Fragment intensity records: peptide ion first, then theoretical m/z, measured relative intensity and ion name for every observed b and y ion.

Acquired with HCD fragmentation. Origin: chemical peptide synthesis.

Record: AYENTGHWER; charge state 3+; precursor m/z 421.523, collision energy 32
899.412/17.1 (y7), 785.369/27.4 (y6), 684.321/52.1 (y5), 627.300/28.0 (y4), 596.263/22.1 (y9++), 514.731/40.0 (y8++)
490.241/68.5 (y3), 450.210/35.4 (y7++), 393.188/39.1 (y6++), 342.664/20.2 (y5++), 314.154/25.4 (y4++), 304.162/34.0 (y2)
235.108/19.1 (b2), 175.119/100.0 (y1)

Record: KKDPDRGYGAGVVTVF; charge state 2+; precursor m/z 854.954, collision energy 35
1452.712/1.4 (y14), 1343.707/5.2 (b13), 1337.685/11.8 (y13), 1244.638/16.3 (b12), 1145.570/16.2 (b11), 1125.605/4.0 (y11)
1088.548/7.8 (b10), 1017.511/4.7 (b9), 797.426/1.3 (b7), 772.415/8.8 (b15++), 749.419/3.3 (y8), 740.405/4.4 (b6)
722.881/33.6 (b14++), 672.357/45.2 (b13++), 622.823/100.0 (b12++), 584.304/3.1 (b5), 573.289/42.6 (b11++), 544.778/12.0 (b10++)
372.224/31.5 (b3), 366.202/1.6 (y3), 265.155/19.1 (y2), 257.197/14.9 (b2), 166.086/13.8 (y1)

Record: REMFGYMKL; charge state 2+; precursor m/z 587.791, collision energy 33
1043.480/10.6 (b8), 915.385/100.0 (b7), 784.345/90.3 (b6), 621.281/36.1 (b5), 564.260/3.9 (b4), 391.237/4.2 (y3)
260.197/32.3 (y2), 132.102/8.3 (y1)

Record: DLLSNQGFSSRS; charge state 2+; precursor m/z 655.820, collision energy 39
1205.591/1.0 (b11), 1082.522/19.2 (y10), 969.438/89.6 (y9), 882.406/49.6 (y8), 768.363/27.7 (y7), 671.336/0.7 (b6)
640.305/78.8 (y6), 583.283/20.3 (y5), 543.277/1.5 (b5), 436.215/40.1 (y4), 429.234/3.2 (b4), 349.183/20.1 (y3)
342.202/14.3 (b3), 262.151/9.8 (y2), 229.118/100.0 (b2), 106.050/2.8 (y1)

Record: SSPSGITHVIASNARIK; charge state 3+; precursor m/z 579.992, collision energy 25
872.531/2.6 (y8), 825.968/0.7 (y16++), 782.452/100.0 (y15++), 759.447/3.6 (y7), 733.926/20.6 (y14++), 690.410/14.0 (y13++)
688.410/2.2 (y6), 661.899/2.6 (y12++), 605.357/5.9 (y11++), 601.378/0.6 (y5), 554.833/0.7 (y10++), 486.303/1.7 (y9++)
436.769/0.7 (y8++), 359.156/0.8 (b4), 175.071/24.3 (b2), 147.113/0.5 (y1)

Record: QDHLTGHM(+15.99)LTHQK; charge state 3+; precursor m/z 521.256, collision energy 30
773.397/92.6 (y6), 717.351/22.9 (y12++), 708.328/50.5 (b12++), 659.838/84.6 (y11++), 644.299/30.2 (b11++), 626.362/86.7 (y5)
591.308/81.9 (y10++), 534.766/100.0 (y9++), 513.278/48.7 (y4), 484.243/29.5 (y8++), 455.732/23.2 (y7++), 412.230/27.8 (y3)
395.186/26.3 (b7++), 387.202/19.7 (y6++), 275.171/76.3 (y2), 147.113/72.8 (y1)

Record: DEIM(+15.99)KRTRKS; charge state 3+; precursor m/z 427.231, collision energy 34
587.822/15.8 (b9++), 582.830/18.2 (y9++), 518.308/100.0 (y8++), 461.766/35.0 (y7++), 388.248/10.6 (y6++), 245.077/23.0 (b2)
234.145/6.4 (y2), 106.050/50.6 (y1)

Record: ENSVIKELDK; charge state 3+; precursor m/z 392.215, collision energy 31
745.445/38.2 (y6), 632.361/80.0 (y5), 504.266/76.6 (y4), 466.277/19.5 (y8++), 422.761/14.0 (y7++), 375.224/33.2 (y3)
373.226/36.4 (y6++), 316.684/23.4 (y5++), 262.140/43.7 (y2), 147.113/100.0 (y1)

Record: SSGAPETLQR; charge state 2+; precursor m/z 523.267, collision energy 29
871.463/14.7 (y8), 814.442/2.9 (y7), 743.405/100.0 (y6), 646.352/6.2 (y5), 517.309/9.6 (y4), 479.751/0.5 (y9++)
416.262/2.0 (y3), 407.725/2.2 (y7++), 372.206/48.2 (y6++), 303.178/1.5 (y2), 303.130/15.1 (b4), 232.093/26.5 (b3)
175.119/3.3 (y1), 175.071/7.9 (b2)

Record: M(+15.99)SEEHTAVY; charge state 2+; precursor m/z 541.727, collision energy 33
935.411/5.2 (y8), 901.372/24.4 (b8), 848.378/3.4 (y7), 802.304/69.1 (b7), 731.266/21.8 (b6), 630.219/17.8 (b5)
590.293/3.5 (y5), 493.160/6.8 (b4), 451.190/2.9 (b8++), 401.655/23.6 (b7++), 366.137/33.4 (b6++), 364.117/4.4 (b3)
315.613/7.2 (b5++), 281.150/26.4 (y2), 235.075/11.5 (b2), 182.081/100.0 (y1)

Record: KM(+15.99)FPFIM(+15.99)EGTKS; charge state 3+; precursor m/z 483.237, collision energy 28
928.444/4.0 (y8), 927.447/1.7 (b7), 780.411/36.1 (b6), 668.292/84.0 (y6), 667.327/100.0 (b5), 586.786/3.9 (y10++)
521.257/44.6 (y5), 520.259/23.6 (b4), 513.252/11.6 (y9++), 423.206/21.0 (b3), 392.214/26.6 (y4), 391.192/12.3 (y7++)
390.709/4.7 (b6++), 335.193/3.2 (y3), 334.650/18.5 (y6++), 334.167/3.2 (b5++), 276.138/4.5 (b2), 261.132/2.6 (y5++)
260.633/1.9 (b4++), 234.145/10.0 (y2), 106.050/28.0 (y1)

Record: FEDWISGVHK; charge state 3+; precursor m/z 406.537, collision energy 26
691.309/8.6 (b5), 640.378/13.1 (y6), 578.225/22.0 (b4), 535.767/23.0 (y9++), 527.294/100.0 (y5), 471.246/30.0 (y8++)
440.262/34.0 (y4), 413.732/7.5 (y7++), 392.145/24.3 (b3), 284.172/13.5 (y2), 277.118/22.0 (b2), 264.150/23.7 (y5++)
147.113/15.6 (y1)

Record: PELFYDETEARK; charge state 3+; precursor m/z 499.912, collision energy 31
1158.543/12.6 (y9), 1011.474/46.4 (y8), 894.388/17.9 (b7), 848.411/65.1 (y7), 765.345/44.1 (b6), 733.384/46.8 (y6)
700.838/45.4 (y11++), 650.318/37.7 (b5), 636.317/67.9 (y10++), 604.341/100.0 (y5), 579.775/68.0 (y9++), 506.241/43.8 (y8++)
503.294/87.1 (y4), 487.255/55.4 (b4), 424.709/16.1 (y7++), 374.251/58.2 (y3), 367.196/18.7 (y6++), 340.187/59.3 (b3)
303.214/9.0 (y2), 302.674/36.8 (y5++), 227.103/98.3 (b2), 147.113/52.0 (y1)

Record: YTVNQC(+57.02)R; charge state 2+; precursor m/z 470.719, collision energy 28
777.367/35.3 (y6), 676.320/100.0 (y5), 577.251/61.7 (y4), 463.208/13.7 (y3), 338.663/10.1 (y5++), 265.118/36.5 (b2)
175.119/28.4 (y1)